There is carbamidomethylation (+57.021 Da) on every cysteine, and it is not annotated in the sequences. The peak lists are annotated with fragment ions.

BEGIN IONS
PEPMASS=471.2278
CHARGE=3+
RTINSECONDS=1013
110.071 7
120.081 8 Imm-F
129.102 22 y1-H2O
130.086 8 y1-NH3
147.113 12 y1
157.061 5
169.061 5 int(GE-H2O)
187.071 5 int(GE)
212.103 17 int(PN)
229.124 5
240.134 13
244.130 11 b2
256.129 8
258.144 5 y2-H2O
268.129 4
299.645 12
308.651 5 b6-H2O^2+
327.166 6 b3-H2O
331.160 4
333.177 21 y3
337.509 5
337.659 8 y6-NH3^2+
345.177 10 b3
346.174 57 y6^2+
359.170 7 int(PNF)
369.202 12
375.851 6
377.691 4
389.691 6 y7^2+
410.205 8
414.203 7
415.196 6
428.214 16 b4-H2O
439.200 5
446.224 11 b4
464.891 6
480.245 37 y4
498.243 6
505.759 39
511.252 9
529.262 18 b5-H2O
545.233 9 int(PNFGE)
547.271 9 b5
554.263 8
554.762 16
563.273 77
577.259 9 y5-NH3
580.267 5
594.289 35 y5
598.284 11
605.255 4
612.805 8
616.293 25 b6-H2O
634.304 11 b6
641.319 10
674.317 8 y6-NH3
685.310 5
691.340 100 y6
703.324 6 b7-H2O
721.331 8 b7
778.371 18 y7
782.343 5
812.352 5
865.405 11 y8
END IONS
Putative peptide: KDTTTSSPNFGEK
Posterior probability: 0.99
Formula: C59H94N16O24 | Order taken from the database: K1-D2, G11-E12

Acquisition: The sample: run type: standard. Frag. method: HCD. Source: synthetic peptides.